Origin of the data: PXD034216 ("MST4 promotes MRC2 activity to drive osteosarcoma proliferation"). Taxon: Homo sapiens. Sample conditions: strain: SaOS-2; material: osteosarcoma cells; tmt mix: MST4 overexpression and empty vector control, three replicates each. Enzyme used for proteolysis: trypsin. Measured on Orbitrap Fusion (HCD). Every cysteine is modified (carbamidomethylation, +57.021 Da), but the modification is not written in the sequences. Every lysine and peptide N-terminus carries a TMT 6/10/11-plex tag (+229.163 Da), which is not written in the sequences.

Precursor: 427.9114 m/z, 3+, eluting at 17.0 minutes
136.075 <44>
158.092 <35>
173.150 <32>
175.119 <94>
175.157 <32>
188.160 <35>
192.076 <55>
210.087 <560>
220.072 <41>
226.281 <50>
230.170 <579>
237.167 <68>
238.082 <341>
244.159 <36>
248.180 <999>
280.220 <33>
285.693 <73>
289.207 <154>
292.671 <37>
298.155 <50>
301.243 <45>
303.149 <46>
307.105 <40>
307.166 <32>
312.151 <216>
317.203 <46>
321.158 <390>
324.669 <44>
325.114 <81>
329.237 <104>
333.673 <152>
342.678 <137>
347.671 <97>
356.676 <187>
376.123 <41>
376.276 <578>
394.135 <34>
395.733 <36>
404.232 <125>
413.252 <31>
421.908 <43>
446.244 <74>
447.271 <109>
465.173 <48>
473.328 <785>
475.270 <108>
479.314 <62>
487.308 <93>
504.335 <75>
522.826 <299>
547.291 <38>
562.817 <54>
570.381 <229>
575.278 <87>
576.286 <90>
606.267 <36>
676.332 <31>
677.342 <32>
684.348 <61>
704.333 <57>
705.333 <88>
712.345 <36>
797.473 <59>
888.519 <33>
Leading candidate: INLAFMSTR (30%); else something unlisted (70%)
Ions assigned: 158.092 y1-NH3+; 175.119 y1+; 230.170 tag ion; 312.151 y5-H2O++; 321.158 y5++; 347.671 y6-H2O++; 356.676 y6++; 421.908 p-H2O+++; 570.381 b3+; 712.345 y6+